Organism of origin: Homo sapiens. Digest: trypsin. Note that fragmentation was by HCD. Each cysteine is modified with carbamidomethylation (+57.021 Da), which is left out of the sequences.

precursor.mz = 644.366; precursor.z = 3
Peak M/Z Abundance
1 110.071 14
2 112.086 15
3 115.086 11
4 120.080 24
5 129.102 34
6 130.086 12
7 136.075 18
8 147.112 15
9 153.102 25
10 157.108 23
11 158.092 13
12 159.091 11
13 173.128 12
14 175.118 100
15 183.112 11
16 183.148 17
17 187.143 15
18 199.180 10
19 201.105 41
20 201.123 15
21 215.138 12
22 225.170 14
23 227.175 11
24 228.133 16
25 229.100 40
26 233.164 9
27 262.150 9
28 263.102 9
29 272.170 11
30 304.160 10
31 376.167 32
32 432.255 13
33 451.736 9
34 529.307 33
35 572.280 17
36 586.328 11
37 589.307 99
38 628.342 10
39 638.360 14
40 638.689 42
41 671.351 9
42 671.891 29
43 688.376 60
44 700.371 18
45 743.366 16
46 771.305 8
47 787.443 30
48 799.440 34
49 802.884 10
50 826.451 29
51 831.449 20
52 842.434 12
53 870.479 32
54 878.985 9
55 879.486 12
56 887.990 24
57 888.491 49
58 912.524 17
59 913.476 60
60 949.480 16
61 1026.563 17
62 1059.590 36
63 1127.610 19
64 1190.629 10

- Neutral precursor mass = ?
  In daltons, 1930.076, from (m/z − 1.00728) × 3.

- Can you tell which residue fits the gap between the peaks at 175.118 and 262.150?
  The peaks are 87.032 apart, matching serine (S) with residue mass 87.032.

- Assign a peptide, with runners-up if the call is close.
  RIGFDVVTLSGTRGPLSR, probability 99%

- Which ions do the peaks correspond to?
  112.086 is imm. R-NH3, 120.080 is imm. F, 157.108 is y1-H2O, 158.092 is y1-NH3, 173.128 is internal VT-CO, 175.118 is y1, 183.112 is internal VT-H2O, 187.143 is internal TL-CO, 201.123 is internal VT, 215.138 is internal TL, 228.133 is y4-NH3^2, 262.150 is y2, 263.102 is internal FD, 529.307 is y5, 572.280 is b5-NH3, 589.307 is b5, 638.360 is precursor-H2O^3, 638.689 is precursor-NH3^3, 671.351 is b6-NH3, 671.891 is y13^2, 688.376 is b6, 787.443 is b7, 826.451 is y8-NH3, 831.449 is y16^2, 870.479 is b8-H2O, 878.985 is b17^2, 879.486 is b17^2 M+1, 887.990 is y17^2, 888.491 is b8, 913.476 is y9-NH3, 1026.563 is y10-NH3, 1127.610 is b11-H2O

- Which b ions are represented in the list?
  b5, b6, b7, b8 and b17.

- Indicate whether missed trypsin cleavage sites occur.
  2, on the C-terminal side of R1 and R13.

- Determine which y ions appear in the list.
  y1, y2, y5, y13, y16 and y17.